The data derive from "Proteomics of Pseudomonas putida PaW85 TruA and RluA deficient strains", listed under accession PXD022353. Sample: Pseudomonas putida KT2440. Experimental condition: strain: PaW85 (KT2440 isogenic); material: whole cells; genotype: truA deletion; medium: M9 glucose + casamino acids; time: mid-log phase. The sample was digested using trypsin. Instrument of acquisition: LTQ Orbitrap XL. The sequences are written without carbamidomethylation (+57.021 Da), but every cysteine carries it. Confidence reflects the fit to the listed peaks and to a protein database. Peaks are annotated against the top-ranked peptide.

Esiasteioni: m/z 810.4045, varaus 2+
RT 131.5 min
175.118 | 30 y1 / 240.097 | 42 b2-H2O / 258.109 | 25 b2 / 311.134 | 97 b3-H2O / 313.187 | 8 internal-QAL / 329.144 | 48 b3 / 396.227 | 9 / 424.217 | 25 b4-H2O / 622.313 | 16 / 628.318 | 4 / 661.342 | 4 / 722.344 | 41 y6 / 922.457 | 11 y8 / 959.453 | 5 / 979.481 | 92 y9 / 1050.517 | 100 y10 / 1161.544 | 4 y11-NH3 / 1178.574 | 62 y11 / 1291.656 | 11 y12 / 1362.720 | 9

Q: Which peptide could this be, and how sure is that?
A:
#1 EQALQAGISPSTFDR, probability 0.99

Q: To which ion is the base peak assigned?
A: m/z 1050.517 = y10; the last 10 residues (AGISPSTFDR), charge 1+.